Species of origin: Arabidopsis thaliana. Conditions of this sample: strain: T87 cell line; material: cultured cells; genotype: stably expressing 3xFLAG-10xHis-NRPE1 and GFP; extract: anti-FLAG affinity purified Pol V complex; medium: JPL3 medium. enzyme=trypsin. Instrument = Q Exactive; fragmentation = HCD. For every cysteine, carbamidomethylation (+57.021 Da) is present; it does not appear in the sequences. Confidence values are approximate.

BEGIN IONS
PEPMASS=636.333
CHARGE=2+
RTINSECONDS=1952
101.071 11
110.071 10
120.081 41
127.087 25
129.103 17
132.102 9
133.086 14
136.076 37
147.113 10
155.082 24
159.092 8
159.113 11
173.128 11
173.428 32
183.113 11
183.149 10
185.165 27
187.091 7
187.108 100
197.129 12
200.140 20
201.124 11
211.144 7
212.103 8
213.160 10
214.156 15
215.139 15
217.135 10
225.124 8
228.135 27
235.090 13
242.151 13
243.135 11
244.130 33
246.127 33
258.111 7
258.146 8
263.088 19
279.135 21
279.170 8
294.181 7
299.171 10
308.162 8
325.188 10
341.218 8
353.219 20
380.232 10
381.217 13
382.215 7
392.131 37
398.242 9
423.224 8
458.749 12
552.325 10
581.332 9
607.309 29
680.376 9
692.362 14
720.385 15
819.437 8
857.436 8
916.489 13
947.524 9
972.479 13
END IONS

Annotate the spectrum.
  147.113 y1 +K
  294.181 y2 +F
  581.332 y5 +TSV
  857.436 y7 +FE
  972.479 y8 +D
  187.108 b2 +VS
  129.103 y1-H2O
  692.362 y6-H2O
  159.113 a2
  120.081 imm. F

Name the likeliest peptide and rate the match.
* VSLDFETSVFK	confident

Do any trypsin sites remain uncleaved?
The peptide contains none.

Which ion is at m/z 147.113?
The m/z 147.113 peak is y1, meaning the last residue (K), charge 1+.

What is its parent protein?
Ketol-acid reductoisomerase, chloroplastic (At3g58610, Q05758), residues 78 to 88.